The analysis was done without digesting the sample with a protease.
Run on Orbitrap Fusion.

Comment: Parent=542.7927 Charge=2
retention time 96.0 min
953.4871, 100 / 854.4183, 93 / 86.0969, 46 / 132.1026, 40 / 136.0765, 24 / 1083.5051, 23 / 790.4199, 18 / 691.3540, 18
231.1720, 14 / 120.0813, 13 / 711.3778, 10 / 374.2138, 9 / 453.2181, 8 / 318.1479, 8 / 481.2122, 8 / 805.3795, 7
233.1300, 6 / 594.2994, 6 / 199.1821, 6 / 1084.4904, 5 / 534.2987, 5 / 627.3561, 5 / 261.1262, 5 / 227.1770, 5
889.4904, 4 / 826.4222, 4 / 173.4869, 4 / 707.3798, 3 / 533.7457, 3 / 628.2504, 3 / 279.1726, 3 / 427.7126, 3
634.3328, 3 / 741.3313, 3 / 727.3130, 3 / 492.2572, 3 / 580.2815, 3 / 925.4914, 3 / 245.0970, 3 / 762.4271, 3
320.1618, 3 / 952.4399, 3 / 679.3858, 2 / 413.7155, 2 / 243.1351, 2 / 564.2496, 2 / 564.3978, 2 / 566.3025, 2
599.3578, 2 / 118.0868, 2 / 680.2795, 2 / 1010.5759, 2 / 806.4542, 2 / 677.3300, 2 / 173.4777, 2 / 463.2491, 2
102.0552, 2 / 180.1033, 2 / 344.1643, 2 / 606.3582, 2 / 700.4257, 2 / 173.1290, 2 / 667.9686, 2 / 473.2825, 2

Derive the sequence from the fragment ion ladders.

Precursor m/z 542.7927, charge 2+, neutral mass 1083.571 Da.

y series from the C-terminal end, starting value H2O + H+ (19.018):
y1 132.1026: +113.0848 = L/I
y2 231.1720: +99.0694 = V
y ion 711.3778: +480.2058 = residues left unassigned
Step from the final y ion to the whole peptide (MH+): 373.20 = residues left unassigned

Start at 1.007 (a proton) and follow the b series from the N-terminus:
b2 227.1770: +226.1697 = tentatively L/I + L/I
b3 374.2138: +147.0368 = M(+15.99)
b5 634.3328: +260.1190 = a gap that fits L/I + M(+15.99), or P + Y (order open)
b6 691.3540: +57.0212 = G
b7 854.4183: +163.0643 = Y
b8 953.4871: +99.0688 = V
Last b ion to whole peptide (MH+, less water): 113.08 = L/I

These steps get as far as [226.1697]M[+15.9949][260.1190]GYVL, leaving the gaps open. Mass does not tell L from I, so L stands for either.

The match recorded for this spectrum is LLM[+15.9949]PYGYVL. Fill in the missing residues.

226.1697 = LL (calculated 226.168)
260.1190 = PY (calculated 260.116)
Whole peptide: calculated 1083.567 Da, measured 1083.571.

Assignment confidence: confident, 99%
Peak labels: y1 132.10; y2 231.17; y6 711.38; b2 227.18; b3 374.21; b5 634.33; b6 691.35; b7 854.42; b8 953.49; b6-CH4SO 627.36; b7-CH4SO 790.42; b8-CH4SO 889.49; a2 199.18; a7 826.42; a8 925.49; internal PY-CO 233.13; internal M[+15.9949]P 245.10; internal PY 261.13; internal PYG 318.15; internal GYV 320.16; internal PYGY 481.21; internal PYGYV 580.28; Imm-L/I 86.10; Imm-Y 136.08